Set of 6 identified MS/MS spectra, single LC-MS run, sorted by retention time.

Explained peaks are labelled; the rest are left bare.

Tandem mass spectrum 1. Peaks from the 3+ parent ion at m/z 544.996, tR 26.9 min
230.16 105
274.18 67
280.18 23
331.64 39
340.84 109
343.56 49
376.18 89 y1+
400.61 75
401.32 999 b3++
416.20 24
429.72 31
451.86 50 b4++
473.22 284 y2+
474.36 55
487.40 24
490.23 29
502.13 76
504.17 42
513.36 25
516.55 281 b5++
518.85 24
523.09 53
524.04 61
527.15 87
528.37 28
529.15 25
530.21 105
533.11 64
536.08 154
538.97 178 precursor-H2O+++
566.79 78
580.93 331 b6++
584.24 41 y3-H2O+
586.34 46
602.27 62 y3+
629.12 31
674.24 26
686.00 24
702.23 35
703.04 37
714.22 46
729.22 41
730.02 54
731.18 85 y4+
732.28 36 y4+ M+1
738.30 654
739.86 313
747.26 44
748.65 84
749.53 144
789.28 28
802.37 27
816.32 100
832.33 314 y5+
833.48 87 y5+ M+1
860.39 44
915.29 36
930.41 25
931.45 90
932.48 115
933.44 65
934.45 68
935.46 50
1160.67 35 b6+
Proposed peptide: [TMT6plex]-K[TMT6plex]VDTEEPK[TMT6plex]
Conf.: 99%

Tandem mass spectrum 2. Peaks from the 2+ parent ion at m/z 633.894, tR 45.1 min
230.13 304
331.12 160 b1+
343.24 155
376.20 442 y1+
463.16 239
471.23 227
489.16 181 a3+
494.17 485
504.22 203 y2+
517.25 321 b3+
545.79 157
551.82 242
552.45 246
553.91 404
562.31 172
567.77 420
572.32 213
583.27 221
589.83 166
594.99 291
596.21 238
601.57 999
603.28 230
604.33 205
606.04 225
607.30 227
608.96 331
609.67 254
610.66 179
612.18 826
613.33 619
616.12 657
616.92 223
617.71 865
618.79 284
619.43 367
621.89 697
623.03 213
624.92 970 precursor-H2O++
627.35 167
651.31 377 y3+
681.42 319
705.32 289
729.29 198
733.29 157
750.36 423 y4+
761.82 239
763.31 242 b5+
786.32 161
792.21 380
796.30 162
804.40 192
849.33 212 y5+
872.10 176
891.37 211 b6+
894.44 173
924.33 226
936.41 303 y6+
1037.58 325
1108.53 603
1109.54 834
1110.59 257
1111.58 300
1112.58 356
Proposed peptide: [TMT6plex]-TSVVFQK[TMT6plex]
Conf.: 99%

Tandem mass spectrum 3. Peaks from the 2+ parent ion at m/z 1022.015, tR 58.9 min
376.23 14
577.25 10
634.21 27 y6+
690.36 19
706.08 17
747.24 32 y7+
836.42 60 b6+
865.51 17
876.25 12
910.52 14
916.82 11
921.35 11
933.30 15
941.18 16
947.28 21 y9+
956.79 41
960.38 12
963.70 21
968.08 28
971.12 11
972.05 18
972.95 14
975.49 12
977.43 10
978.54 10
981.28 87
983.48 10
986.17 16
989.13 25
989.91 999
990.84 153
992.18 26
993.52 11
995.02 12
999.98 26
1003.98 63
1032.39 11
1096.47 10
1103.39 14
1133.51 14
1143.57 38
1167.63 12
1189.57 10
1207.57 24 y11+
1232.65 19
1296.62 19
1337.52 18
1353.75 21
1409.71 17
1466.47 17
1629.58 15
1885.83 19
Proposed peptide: [TMT6plex]-STTTTDM[Oxidation]IAELGPAFSR
Conf.: 90%

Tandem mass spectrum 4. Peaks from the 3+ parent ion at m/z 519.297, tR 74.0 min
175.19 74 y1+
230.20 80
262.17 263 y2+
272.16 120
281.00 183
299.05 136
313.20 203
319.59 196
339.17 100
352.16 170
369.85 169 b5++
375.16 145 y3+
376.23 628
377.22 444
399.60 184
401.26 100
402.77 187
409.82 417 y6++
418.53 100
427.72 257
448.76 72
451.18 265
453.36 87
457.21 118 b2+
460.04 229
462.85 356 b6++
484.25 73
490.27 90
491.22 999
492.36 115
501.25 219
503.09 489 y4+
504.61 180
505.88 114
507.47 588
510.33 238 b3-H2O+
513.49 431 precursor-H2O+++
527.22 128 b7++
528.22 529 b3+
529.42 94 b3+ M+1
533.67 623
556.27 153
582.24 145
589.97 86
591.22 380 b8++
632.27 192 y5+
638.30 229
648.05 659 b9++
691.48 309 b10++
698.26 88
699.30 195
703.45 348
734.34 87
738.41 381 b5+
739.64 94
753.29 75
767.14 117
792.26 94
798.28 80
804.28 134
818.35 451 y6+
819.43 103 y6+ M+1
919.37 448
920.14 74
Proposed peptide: [TMT6plex]-NLAPIWEQLSR
Conf.: 99%

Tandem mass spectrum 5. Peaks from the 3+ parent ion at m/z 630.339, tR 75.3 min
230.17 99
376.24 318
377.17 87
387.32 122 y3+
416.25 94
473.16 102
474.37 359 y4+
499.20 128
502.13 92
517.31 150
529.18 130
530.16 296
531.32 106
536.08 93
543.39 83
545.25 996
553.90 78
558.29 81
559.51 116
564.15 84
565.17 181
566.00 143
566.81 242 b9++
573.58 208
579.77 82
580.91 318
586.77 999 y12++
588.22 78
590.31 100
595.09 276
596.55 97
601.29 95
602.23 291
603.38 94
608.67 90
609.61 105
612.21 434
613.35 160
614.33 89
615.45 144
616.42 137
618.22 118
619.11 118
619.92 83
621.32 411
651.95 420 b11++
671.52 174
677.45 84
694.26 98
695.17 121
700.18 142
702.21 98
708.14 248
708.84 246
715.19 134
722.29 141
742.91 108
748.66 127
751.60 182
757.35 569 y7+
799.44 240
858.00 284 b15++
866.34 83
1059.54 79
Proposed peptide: [TMT6plex]-VEQMDGGGEGLLSLVR
Conf.: 90%

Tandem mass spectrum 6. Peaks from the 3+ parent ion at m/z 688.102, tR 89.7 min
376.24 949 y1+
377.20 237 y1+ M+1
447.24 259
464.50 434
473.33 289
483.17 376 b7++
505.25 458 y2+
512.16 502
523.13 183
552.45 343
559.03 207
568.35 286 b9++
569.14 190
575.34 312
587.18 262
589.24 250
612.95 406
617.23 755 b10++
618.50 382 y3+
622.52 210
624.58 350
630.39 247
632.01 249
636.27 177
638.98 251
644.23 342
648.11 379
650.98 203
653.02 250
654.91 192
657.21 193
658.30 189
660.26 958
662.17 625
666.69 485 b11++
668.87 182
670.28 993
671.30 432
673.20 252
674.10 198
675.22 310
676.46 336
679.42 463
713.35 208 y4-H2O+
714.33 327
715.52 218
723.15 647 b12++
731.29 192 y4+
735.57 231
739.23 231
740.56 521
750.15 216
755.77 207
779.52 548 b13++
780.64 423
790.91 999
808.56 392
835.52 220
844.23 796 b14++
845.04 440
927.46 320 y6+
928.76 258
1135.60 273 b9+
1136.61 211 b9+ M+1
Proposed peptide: [TMT6plex]-VVPTLPEGLPVLLEK[TMT6plex]
Conf.: 90%

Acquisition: Material from Sus scrofa domesticus was analysed. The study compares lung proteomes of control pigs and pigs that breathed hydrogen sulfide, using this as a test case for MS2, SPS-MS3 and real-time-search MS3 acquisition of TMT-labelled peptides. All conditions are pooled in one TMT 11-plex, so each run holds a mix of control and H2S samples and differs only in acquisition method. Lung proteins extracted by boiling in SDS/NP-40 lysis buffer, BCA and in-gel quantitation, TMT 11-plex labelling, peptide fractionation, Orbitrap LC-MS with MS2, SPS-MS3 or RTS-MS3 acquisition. Recorded for this sample: material: lung tissue; tmt mix: control and hydrogen sulfide inhalation lung samples; fraction: fraction 4. The enzyme used for digestion was trypsin. Fragmentation was carried out by CID, with Orbitrap Fusion Lumos as the instrument. Low-resolution MS/MS; allow 0.5 m/z on fragment masses.